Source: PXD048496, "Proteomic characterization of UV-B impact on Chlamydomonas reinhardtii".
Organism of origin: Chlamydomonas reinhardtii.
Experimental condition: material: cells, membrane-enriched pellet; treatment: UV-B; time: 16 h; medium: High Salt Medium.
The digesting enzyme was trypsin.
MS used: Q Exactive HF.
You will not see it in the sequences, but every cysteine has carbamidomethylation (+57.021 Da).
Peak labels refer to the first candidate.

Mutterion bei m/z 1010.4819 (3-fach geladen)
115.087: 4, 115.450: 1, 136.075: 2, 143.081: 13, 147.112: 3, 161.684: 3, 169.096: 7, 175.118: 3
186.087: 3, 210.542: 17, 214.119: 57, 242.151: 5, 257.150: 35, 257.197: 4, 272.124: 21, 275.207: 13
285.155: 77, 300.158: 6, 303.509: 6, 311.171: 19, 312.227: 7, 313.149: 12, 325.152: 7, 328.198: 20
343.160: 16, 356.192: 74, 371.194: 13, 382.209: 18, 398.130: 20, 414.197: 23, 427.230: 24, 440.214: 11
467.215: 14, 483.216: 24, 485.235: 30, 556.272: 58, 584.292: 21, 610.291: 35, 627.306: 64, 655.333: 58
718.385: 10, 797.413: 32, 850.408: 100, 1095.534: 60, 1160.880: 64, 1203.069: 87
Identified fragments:
147.112: y1
275.207: y2
850.408: y7
143.081: b2
214.119: b3
285.155: b4
356.192: b5
427.230: b6
556.272: b7
627.306: b8
257.197: y2-H2O
115.087: a2
328.198: a5
186.087: internal NA
242.151: internal AAV
272.124: internal AAE
343.160: internal AAAE
371.194: internal AEAV
414.197: internal EAVN
Call: AAAAAAEAVNAAVEAAADEQQQQEETTDKK
Est. probability: 0.90
PTMs: none
Formula: C123H201N37O52
Monoisotopic mass: 3028.4221 Da
Precursor mass error: +0.6 ppm
Bond coverage: 10 of 29
Organism: Chlamydomonas reinhardtii
Observed mass: 3028.424 Da